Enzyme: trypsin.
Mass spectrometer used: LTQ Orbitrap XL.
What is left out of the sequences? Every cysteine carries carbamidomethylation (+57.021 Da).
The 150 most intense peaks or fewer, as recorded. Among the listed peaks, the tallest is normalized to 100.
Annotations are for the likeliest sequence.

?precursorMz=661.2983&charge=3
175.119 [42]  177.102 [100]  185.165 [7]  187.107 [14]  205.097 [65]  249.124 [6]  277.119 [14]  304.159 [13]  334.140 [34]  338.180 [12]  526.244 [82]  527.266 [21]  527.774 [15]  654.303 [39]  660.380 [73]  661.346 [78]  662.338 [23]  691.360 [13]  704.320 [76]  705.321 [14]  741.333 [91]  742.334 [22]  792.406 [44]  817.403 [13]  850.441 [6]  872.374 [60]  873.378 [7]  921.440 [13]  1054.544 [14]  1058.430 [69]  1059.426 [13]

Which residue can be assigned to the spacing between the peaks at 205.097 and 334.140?
The distance between the peaks is 129.043, which fits the residue mass of glutamate (E), 129.043.

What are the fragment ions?
175.119 y1 | 177.102 a2 | 205.097 b2 | 249.124 FE-CO internal | 277.119 FE internal | 334.140 b3 | 338.180 y2 | 526.244 y4 | 654.303 y5 | 741.333 y6 | 742.334 y6+i | 872.374 y7 | 873.378 y7+i | 1058.430 y9 | 1059.426 y9+i

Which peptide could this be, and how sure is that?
{"GFEFLTTQGEMSQGMYR": "secure"}

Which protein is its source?
ATPase AAA-type core domain-containing protein (PP_0640, Q88Q58), residues 249 to 265.

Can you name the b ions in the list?
b2 and b3.

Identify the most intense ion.
The annotation at m/z 177.102 is a2, which stands for the first 2 residues (GF), charge 1+, minus CO.